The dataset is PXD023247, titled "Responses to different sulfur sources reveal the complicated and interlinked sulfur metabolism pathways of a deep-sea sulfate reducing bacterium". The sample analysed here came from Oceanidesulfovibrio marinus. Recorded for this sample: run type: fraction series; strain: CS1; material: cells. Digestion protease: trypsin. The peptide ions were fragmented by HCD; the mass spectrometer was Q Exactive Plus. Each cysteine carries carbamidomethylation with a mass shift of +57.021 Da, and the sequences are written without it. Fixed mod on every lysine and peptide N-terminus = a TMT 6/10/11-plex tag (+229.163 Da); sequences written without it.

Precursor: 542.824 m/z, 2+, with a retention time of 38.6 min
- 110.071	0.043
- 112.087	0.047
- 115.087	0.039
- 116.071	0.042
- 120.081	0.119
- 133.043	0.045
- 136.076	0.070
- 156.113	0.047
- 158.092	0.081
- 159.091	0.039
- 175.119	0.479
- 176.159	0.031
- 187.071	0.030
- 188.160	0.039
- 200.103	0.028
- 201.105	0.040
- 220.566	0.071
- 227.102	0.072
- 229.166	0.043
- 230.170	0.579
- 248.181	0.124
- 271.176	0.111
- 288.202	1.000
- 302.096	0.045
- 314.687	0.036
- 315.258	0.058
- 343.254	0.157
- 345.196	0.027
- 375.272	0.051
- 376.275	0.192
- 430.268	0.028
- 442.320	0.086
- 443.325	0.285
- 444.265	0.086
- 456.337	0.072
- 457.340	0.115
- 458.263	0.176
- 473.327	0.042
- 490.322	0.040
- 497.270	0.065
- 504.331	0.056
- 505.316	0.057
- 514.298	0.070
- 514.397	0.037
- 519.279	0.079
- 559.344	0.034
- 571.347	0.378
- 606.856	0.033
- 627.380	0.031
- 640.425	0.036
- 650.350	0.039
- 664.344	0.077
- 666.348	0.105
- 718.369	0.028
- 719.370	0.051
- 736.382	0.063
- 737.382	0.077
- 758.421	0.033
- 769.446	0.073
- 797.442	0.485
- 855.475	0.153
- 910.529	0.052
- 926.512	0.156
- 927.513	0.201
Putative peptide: PMLPELR (high)
Mods: only the fixed ones; Calculated monoisotopic mass: 1083.6313 Da; Matched intensity: 52%; Bonds covered: 5 of 6; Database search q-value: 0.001; Observed mass: 1083.633 Da; Order not fixed by the main ion series: P4-E5
Fragment matches: [(112.087, "imm. R-17"), (158.092, "y1-17"), (175.119, "y1"), (227.102, "int. PE"), (230.170, "whole tag"), (271.176, "y2-17"), (288.202, "y2"), (430.268, "a2"), (458.263, "b2"), (497.270, "y4-17"), (514.298, "y4"), (571.347, "b3"), (627.380, "y5"), (758.421, "y6"), (769.446, "a5"), (797.442, "b5"), (910.529, "b6")]